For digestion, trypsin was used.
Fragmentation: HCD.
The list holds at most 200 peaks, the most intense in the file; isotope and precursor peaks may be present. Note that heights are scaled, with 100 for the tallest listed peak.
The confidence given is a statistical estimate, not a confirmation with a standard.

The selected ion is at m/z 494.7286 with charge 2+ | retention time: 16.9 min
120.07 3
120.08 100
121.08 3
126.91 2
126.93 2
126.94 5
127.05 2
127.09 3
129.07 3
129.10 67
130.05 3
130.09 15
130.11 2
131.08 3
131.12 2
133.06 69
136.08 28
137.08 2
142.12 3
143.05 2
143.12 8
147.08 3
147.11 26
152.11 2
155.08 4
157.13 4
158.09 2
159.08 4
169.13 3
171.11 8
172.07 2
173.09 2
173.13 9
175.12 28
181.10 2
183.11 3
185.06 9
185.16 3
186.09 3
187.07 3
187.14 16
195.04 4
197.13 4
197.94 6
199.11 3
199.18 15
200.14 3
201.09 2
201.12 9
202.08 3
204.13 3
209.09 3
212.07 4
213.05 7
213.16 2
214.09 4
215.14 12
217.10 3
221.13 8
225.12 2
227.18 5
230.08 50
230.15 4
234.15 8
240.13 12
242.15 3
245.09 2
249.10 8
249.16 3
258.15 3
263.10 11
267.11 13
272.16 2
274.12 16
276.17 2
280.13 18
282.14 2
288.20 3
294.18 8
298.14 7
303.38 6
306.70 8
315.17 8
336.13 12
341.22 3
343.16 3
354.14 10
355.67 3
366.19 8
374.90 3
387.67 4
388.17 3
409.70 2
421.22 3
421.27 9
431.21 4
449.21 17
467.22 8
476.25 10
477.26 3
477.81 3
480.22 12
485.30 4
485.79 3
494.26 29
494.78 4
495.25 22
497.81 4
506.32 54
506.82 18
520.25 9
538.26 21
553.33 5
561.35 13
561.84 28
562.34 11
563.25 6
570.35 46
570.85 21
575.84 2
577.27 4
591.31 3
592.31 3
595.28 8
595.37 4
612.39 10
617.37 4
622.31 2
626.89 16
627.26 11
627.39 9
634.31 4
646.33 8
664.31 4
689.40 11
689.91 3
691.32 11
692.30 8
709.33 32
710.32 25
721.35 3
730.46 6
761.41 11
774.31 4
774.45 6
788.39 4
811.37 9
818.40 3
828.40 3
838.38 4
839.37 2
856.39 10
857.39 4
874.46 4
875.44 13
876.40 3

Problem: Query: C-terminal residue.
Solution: N, asparagine.

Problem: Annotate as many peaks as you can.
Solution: 133.06 is y1 +N | 280.13 is y2 +F | 267.11 is b2 +EH | 354.14 is b3 +S | 467.22 is b4 +L | 538.26 is b5 +A | 595.28 is b6 +G | 709.33 is b7 +N | 856.39 is b8 +F | 263.10 is y2-NH3 | 249.10 is b2-H2O | 336.13 is b3-H2O | 449.21 is b4-H2O | 520.25 is b5-H2O | 577.27 is b6-H2O | 691.32 is b7-H2O | 692.30 is b7-NH3 | 838.38 is b8-H2O | 839.37 is b8-NH3 | 828.40 is a8 | 242.15 is internal LAG | 272.16 is internal SLA | 120.08 is imm. F | 121.08 is imm. F+i | 710.32 is b7+i | 857.39 is b8+i

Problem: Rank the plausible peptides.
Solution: EHSLAGNFN, 0.99

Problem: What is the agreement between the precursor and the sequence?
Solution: Against the calculated m/z of 494.7278, the error is +1.7 ppm.

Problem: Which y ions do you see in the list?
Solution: y1 and y2.

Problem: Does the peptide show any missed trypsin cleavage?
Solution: Missed sites: 0.

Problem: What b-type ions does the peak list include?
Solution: b2, b3, b4, b5, b6, b7 and b8.